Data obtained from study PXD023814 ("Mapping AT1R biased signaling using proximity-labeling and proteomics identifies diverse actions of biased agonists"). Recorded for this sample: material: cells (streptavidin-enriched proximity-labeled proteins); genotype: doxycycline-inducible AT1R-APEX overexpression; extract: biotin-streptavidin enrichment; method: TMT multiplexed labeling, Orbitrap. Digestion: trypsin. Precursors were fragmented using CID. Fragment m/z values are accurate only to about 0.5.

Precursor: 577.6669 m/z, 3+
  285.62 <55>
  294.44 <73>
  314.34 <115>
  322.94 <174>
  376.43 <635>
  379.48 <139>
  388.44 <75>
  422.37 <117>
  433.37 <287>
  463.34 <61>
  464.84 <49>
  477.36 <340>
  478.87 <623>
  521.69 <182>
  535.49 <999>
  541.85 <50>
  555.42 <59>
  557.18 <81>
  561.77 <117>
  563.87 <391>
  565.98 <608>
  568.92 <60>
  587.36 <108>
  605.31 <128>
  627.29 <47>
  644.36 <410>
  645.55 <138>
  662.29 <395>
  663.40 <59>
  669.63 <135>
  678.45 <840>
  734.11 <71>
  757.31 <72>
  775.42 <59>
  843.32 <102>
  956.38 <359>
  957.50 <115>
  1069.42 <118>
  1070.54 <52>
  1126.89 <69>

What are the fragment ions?
y2 +TK(+229.16) (477.36), y3 +Q (605.31), y4 +G (662.29), y5 +I (775.42), y5++ (388.44), b5 (843.32), b5++ (422.37), b6 +L (956.38), b6++ (478.87), b7 +I (1069.42), b7++ (535.49), b8++ +G (563.87), b10++ +QT (678.45), y3-H2O (587.36), y5-H2O (757.31), y4 M+1 (663.40), b6 M+1 (957.50), b7 M+1 (1070.54)

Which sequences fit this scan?
(+229.16)-PLDQC(+57.02)LIGQTK(+229.16)
Chance of being right: 99%

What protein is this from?
Tyrosine-protein phosphatase non-receptor type 13 (PTPN13, Q12923), residues 2225 to 2235.

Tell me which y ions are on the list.
y2, y3, y4 and y5.

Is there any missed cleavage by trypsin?
None.